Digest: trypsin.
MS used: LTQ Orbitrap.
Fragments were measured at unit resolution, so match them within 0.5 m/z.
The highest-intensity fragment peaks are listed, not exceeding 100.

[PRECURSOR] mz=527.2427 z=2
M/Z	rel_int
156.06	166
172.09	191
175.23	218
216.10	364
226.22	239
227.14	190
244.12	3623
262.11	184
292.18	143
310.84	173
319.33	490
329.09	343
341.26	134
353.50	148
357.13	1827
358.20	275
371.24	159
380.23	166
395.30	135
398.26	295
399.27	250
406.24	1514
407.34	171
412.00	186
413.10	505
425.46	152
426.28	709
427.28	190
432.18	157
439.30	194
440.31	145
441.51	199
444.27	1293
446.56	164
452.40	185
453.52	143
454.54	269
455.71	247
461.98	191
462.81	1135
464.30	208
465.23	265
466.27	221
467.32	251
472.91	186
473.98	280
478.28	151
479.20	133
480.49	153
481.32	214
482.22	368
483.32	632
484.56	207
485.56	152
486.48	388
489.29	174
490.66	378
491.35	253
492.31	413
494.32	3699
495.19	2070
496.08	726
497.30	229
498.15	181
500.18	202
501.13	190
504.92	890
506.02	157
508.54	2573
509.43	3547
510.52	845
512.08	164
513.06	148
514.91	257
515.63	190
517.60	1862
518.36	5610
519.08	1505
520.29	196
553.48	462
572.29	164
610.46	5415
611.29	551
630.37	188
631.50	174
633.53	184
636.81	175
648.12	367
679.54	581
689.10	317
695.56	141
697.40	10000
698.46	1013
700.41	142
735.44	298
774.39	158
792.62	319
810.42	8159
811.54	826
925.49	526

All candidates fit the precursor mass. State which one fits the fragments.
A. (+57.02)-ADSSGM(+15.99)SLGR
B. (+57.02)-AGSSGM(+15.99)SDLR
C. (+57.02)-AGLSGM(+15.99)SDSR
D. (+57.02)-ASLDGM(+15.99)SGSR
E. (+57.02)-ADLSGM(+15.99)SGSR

(+57.02)-ADLSGM(+15.99)SGSR, candidate E. Matching the b and y ions to the spectrum gives 7 for A, 6 for B, 7 for C, 15 for D and 17 for E.

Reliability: fairly confident, 85%
Ion assignments:
y1	175.23
a2	216.10
b2-H2O	226.22
b2	244.12
y3	319.33
b3	357.13
b3 M+1	358.20
y4	406.24
y4 M+1	407.34
b4-H2O	426.28
b4-H2O M+1	427.28
b4	444.27
b5-H2O	483.32
precursor-H2O²⁺	518.36
precursor-NH3²⁺	519.08
y6	610.46
y6 M+1	611.29
y7	697.40
y7 M+1	698.46
b7	735.44
y8	810.42
y8 M+1	811.54
y9	925.49